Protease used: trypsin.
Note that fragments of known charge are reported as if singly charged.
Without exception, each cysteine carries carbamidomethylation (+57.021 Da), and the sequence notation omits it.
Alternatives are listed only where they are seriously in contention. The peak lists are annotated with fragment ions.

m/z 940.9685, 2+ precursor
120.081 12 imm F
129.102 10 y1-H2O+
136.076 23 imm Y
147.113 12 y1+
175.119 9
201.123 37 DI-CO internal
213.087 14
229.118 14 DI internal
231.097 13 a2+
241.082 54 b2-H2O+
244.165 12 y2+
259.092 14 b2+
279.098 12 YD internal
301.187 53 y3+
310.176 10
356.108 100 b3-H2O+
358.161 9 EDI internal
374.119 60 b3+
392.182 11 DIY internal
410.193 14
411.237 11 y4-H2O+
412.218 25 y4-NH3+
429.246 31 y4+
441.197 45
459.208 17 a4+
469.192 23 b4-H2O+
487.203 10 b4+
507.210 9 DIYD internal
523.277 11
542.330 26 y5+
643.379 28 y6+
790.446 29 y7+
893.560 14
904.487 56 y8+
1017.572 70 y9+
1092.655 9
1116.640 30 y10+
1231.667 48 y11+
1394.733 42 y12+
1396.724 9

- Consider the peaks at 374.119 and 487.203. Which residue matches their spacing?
  The interval measures 113.084 and matches leucine or isoleucine (L/I), residue mass 113.084.

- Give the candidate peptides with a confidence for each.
  EEDIYDVLNFTLQGPK
Confidence: 0.99

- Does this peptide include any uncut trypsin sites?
  None.

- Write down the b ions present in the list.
  b2, b3 and b4.

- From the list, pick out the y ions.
  y1, y2, y3, y4, y5, y6, y7, y8, y9, y10, y11 and y12.

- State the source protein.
  Ubiquitin-conjugating enzyme E2 T (LOC118277551, A0A2H1WVW4, Spodoptera frugiperda), residues 31 to 46.